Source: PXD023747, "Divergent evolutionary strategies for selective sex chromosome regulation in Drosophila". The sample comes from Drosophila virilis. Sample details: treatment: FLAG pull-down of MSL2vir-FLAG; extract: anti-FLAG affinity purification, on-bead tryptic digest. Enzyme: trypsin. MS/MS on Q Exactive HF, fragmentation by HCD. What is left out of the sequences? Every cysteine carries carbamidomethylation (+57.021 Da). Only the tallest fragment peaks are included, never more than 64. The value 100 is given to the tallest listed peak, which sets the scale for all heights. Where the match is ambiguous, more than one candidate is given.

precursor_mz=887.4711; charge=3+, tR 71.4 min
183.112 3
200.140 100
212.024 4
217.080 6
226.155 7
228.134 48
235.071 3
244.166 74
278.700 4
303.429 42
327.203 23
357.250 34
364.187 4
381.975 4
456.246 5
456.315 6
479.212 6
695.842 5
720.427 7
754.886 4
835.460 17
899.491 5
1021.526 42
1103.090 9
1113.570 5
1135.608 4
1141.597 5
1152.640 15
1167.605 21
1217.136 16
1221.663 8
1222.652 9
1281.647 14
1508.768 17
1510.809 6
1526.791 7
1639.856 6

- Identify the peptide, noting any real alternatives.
  NIVEAAAVRDISEASIWDTYVLPK (99%)

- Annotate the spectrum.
  200.140	a2
217.080	int SE
226.155	y2-H2O
228.134	b2
244.166	y2
327.203	b3
357.250	y3
364.187	int TYV
456.246	b4
456.315	y4
479.212	int DTYV
720.427	y6
754.886	y13++
835.460	y7
1021.526	y8
1103.090	y20++
1135.608	b11-NH3
1152.640	b11
1167.605	y21++
1217.136	y22++
1221.663	y10
1222.652	b12-NH3
1508.768	y13
1526.791	b15
1639.856	b16

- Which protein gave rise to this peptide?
  40S ribosomal protein S26 (Dvir\GJ19840, B4LTB2), residues 43 to 66.

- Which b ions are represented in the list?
  b2, b3, b4, b11, b15 and b16.